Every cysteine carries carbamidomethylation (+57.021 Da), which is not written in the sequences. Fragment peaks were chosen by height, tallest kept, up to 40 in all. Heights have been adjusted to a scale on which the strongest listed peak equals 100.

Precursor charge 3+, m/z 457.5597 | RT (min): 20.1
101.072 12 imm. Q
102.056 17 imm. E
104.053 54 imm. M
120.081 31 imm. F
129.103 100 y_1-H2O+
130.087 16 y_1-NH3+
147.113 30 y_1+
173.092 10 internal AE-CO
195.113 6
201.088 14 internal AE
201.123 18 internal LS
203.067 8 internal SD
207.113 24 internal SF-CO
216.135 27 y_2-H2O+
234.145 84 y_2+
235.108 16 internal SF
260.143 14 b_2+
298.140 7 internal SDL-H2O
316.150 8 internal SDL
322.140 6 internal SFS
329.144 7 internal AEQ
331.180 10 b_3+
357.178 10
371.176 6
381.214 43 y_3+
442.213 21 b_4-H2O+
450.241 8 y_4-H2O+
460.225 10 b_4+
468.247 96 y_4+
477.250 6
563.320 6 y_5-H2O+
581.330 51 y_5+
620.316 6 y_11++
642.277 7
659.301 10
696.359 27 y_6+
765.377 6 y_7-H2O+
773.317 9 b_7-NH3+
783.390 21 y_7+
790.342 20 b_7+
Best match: MKAEQSDLSFSK (99%)
Modified residues: none
Elemental formula: C58H95N15O21S
Calculated mass: 1369.6548 Da
Precursor mass error: +1.8 ppm
Matched intensity: 95%
Backbone bonds with an ion: 11 of 11
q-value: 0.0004

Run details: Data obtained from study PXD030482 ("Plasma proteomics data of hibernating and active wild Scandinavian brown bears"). Origin (species): Ursus arctos arctos. Plasma proteomics of wild subadult Scandinavian brown bears sampled during hibernation (winter) and in the active state (summer). Paired winter and summer samples from the same bears allow identification of proteins linked to hibernation physiology. Recorded for this sample: material: blood plasma (EDTA); extract: 50K MWCO filter permeate. Proteins were digested with trypsin. Recorded with HCD fragmentation (instrument: Q Exactive HF).